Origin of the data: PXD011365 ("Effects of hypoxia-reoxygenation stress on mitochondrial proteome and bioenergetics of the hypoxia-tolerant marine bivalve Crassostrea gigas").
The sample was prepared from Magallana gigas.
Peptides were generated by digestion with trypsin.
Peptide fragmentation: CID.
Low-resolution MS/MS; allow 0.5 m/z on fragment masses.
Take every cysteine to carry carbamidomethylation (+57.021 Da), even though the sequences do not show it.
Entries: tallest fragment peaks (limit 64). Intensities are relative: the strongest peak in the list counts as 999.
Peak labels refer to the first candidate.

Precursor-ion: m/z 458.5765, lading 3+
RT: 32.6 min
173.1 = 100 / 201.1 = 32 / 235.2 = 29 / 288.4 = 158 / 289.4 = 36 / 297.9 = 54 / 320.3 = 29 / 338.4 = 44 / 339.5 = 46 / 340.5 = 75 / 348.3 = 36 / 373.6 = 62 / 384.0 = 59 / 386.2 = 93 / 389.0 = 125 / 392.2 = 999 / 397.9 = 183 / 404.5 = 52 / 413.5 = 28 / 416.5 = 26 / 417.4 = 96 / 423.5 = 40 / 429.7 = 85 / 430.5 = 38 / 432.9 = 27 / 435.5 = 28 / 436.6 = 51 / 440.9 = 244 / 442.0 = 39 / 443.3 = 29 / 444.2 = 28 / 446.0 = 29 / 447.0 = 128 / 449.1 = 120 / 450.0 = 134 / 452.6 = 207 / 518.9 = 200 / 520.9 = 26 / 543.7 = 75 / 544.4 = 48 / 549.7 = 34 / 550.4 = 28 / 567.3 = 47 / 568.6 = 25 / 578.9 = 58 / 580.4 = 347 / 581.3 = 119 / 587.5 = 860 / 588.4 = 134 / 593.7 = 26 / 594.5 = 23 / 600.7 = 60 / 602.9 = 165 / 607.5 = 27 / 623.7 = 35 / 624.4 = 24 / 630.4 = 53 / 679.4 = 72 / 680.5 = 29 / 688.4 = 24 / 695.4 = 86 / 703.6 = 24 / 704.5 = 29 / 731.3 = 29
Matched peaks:
- y2 +LR, 288.4
- y3 +E, 417.4
- y4 +Y, 580.4
- y5 +V, 679.4
- y8^2 +NDK, 518.9
- y9^2 +H, 587.5
- y9^3, 392.2
- y10^3 +L, 429.7
- b2 +SL, 201.1
- b5 +HND, 567.3
- b6 +K, 695.4
- b7^2 +V, 397.9
- b7-H2O^2, 389.0
- a2, 173.1
- y4+i, 581.3
- y5+i, 680.5
Top hit: SLHNDKVYELR (confident)
Elemental formula: C60H96N18O19; Calculated mass: 1372.7099 Da; Mass error: -1.6 ppm; Intensity explained: 56%; Backbone bonds with an ion: 8 of 10; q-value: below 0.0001; Order taken from the database: N4-D5, L10-R11